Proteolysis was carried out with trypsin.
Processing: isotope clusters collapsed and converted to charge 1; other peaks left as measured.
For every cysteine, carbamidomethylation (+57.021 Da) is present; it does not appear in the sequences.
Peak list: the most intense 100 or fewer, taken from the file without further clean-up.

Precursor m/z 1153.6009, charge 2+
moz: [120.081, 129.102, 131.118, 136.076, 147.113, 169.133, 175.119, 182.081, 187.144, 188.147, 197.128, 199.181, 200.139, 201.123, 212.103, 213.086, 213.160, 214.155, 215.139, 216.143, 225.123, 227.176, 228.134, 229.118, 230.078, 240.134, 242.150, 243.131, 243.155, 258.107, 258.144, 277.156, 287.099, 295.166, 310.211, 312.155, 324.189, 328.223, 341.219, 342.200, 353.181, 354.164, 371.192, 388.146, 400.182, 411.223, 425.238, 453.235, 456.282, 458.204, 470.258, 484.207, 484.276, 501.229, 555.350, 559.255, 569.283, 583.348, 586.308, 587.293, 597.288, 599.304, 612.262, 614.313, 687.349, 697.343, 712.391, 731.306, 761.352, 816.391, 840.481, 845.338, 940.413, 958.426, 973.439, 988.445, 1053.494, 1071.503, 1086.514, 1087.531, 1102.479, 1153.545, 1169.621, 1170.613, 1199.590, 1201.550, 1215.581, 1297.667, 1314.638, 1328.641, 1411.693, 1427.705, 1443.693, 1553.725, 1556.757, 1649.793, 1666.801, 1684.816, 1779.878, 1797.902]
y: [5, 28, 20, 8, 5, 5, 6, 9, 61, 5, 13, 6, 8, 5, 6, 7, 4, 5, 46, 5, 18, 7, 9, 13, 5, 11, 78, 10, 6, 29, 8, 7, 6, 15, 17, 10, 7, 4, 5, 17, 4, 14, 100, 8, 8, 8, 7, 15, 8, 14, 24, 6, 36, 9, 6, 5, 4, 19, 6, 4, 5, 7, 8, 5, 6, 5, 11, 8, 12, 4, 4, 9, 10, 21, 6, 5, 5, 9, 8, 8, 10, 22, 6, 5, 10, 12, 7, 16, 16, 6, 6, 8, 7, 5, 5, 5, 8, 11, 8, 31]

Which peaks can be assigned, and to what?
182.081,y1
295.166,y2
242.150,b2
371.192,b3
484.276,b4
583.348,b5
712.391,b6
840.481,b7
1169.621,b10
1684.816,b15
1797.902,b16
277.156,y2-H2O
225.123,b2-NH3
353.181,b3-H2O
354.164,b3-NH3
1666.801,b15-H2O
1779.878,b16-H2O
214.155,a2
456.282,a4
555.350,a5
287.099,int(GDN)
310.211,int(LIT-H2O)
324.189,int(ELV-H2O)
328.223,int(LIT)
341.219,int(NLI)
342.200,int(ELV)
388.146,int(TGDN)
400.182,int(GDNL)
458.204,int(PTMQ)
470.258,int(QELV)
559.255,int(PTMQT)
136.076,imm Y
243.155,b2 isotope

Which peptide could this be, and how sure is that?
IQELVEKPTMQTGDNLITLY
Confidence in the match: 0.99

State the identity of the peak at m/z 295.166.
m/z 295.166 is due to y2, that is, the last 2 residues (LY), charge 1+.

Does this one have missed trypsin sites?
Missed sites: 0.

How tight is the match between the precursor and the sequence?
Compared with the calculated m/z (1153.6011), the error amounts to -0.1 ppm.